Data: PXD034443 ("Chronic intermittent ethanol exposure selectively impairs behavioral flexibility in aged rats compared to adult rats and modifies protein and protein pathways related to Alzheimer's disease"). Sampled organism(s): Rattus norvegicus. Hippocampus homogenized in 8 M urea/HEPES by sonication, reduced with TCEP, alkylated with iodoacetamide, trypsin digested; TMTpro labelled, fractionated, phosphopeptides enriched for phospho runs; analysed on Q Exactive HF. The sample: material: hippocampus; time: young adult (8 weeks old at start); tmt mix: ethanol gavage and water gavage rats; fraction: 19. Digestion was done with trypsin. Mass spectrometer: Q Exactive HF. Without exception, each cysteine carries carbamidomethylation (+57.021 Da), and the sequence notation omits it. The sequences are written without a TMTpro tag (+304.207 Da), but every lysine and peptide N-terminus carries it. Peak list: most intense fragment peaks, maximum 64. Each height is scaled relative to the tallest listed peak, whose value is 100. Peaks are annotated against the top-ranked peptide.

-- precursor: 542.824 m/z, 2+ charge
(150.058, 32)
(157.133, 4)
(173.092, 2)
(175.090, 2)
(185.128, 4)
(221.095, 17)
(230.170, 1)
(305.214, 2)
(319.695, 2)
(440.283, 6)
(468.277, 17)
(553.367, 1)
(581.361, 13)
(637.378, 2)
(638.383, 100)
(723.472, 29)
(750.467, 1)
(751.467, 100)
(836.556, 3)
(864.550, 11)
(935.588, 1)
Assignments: y1+ = 150.058 | internal-LA-CO = 157.133 | internal-LA = 185.128 | y2+ = 221.095 | cleaved tag = 305.214 | a1+ = 440.283 | b1+ = 468.277 | a2+ = 553.367 | b2+ = 581.361 | b3+ = 638.383 | a4+ = 723.472 | b4+ = 751.467 | a5+ = 836.556 | b5+ = 864.550 | b6+ = 935.588
Best candidate: YLGLLAM (99%)
Theoretical neutral mass: 1083.6323 Da | Protein match: AP-3 complex subunit delta-1 (Ap3d1, F7F0K5) | Organism: Rattus norvegicus | Precursor neutral mass: 1083.633 Da | Cleavage: one end was not made by the enzyme | Residues the ladder does not order: none